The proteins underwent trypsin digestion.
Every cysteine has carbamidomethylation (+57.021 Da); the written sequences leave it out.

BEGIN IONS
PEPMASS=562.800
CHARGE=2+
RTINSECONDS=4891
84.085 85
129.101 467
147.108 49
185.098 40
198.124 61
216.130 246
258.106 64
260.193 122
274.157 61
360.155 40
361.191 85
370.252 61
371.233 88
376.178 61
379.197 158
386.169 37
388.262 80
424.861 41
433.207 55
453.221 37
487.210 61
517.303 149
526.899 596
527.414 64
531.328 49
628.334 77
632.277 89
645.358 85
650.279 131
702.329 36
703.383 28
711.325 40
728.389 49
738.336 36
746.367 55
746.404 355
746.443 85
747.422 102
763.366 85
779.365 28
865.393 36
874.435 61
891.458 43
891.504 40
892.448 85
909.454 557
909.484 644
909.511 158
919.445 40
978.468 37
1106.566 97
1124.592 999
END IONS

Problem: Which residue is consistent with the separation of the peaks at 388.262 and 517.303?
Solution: They sit 129.041 apart, and that matches glutamate (E) (residue mass 129.043).

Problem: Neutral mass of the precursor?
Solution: Multiplying (m/z − 1.00728) by 2 gives a neutral mass of 1123.585 Da.

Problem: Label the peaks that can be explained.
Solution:
| m/z | ion |
|---|---|
| 260.193 | y(2) |
| 388.262 | y(3) |
| 517.303 | y(4) |
| 645.358 | y(5) |
| 746.404 | y(6) |
| 909.454 | y(7) |
| 216.130 | b(2) |
| 379.197 | b(3) |
| 865.393 | b(7) |
| 433.207 | b(7)^2 |
| 129.101 | y(1)-H2O |
| 371.233 | y(3)-NH3 |
| 628.334 | y(5)-NH3 |
| 728.389 | y(6)-H2O |
| 891.458 | y(7)-H2O |
| 892.448 | y(7)-NH3 |
| 198.124 | b(2)-H2O |
| 361.191 | b(3)-H2O |
| 1124.592 | p |
| 386.169 | internal QEQ |

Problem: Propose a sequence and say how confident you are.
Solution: SKYTQEQIK, 99%

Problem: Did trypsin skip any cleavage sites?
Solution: Cleavage was missed after K2, for a total of 1.

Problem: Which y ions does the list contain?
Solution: y2, y3, y4, y5, y6 and y7.

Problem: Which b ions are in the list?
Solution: b2, b3 and b7.

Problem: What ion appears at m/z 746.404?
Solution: It is y(6) at m/z 746.404: the last 6 residues (TQEQIK), charge 1+.